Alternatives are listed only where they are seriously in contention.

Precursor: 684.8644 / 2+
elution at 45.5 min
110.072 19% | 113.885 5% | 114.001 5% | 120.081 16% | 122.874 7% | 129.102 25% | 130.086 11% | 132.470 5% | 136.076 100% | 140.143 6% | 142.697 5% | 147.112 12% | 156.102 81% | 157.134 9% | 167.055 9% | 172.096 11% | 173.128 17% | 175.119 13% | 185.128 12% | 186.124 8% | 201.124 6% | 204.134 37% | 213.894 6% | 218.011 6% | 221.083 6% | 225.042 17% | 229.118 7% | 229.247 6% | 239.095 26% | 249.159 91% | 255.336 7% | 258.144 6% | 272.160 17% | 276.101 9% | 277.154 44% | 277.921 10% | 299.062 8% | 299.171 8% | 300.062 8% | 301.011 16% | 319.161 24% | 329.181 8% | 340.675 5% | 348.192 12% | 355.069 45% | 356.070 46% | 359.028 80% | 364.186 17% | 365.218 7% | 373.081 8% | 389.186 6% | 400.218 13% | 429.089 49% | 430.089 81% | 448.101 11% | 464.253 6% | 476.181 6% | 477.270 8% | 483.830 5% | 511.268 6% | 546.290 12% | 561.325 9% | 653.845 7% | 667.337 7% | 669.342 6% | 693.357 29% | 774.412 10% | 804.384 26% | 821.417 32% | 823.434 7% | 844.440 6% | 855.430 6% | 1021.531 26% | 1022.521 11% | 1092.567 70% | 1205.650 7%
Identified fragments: imm F 120.081 | y1-H2O 129.102 | y1-NH3 130.086 | imm Y 136.076 | y1 147.112 | y2-H2O 186.124 | y2 204.134 | a2 249.159 | b2 277.154 | y3 319.161 | b3 348.192 | internal AK(lac)Q 400.218 | y8(2+) 511.268 | y5 546.290 | y6 693.357 | y7-NH3 804.384 | y7 821.417 | b6 823.434 | y8 1021.531 | y9 1092.567 | y10 1205.650
Peptide matches:
- YLAK(lac)QFNIDGK (confidence 0.90)
Chemical formula: C63H97N15O19; Calculated monoisotopic mass: 1367.7085 Da; Error: +4.2 ppm; Explained intensity: 42%; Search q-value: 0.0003; Source protein: glutathione transferase (LOC113208988, A0A6J1SUA2); Location: 70-80; Observed mass: 1367.714 Da; Order not shown by the fragments: N7-I8

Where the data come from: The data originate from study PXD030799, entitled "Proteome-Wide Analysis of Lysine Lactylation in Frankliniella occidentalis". The sample derives from Frankliniella sp. BIOUG14947-G11. Sample conditions: material: whole insect; extract: anti-lactyllysine immunoaffinity enrichment. Protein cleavage by trypsin. Instrument: Q Exactive HF (fragmentation by HCD).